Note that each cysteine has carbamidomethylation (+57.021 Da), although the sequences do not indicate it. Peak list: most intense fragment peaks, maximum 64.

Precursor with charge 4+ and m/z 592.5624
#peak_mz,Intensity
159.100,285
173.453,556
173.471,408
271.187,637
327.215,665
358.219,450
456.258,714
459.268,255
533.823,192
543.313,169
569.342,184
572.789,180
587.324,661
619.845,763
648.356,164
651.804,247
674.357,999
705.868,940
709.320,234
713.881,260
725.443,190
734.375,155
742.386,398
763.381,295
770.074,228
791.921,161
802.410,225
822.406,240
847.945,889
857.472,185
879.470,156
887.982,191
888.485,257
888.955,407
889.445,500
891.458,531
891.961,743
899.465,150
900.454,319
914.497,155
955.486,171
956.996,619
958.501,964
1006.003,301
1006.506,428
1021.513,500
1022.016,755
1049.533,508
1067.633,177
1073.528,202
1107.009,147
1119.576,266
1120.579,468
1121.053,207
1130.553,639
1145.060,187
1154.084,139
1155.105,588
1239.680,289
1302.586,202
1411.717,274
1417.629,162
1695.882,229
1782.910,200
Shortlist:
1. RPSTQSQVGDGDGDLIRIEVPK, probability 99%
PTMs: none
Molecular formula: C99H167N31O36
Calculated monoisotopic mass: 2366.2190 Da
Matched intensity: 69%
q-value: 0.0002
Observed mass: 2366.220 Da
Assigned peaks: {"271.187": "c2", "327.215": "z3", "358.219": "c3", "456.258": "z4", "459.268": "c4", "533.823": "z9^2+", "569.342": "z5", "587.324": "c5", "619.845": "z11^2+", "648.356": "z12^2+", "651.804": "c13^2+", "674.357": "c6", "705.868": "z13^2+", "709.320": "c14^2+", "725.443": "z6", "734.375": "z14^2+", "802.410": "c7", "822.406": "c16^2+", "847.945": "z16^2+", "891.458": "z17^2+", "891.961": "z17^2+ iso1", "900.454": "c17^2+", "955.486": "z18^2+", "956.996": "c18^2+", "958.501": "c9", "1006.003": "z19^2+", "1006.506": "z19^2+ iso1", "1021.513": "c19^2+", "1022.016": "c19^2+ iso1", "1049.533": "z20^2+", "1073.528": "c10", "1119.576": "c21^2+", "1130.553": "c11", "1302.586": "c13", "1417.629": "c14", "1695.882": "z16+H", "1782.910": "z17+H"}

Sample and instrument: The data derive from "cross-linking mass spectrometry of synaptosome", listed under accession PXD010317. The sample derives from Mus musculus. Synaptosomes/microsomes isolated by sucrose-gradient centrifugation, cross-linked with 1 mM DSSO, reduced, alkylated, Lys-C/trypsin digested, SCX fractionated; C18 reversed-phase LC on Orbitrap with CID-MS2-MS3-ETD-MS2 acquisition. The protease used was trypsin. Fragmentation by ETD; spectra measured on LTQ Orbitrap Elite.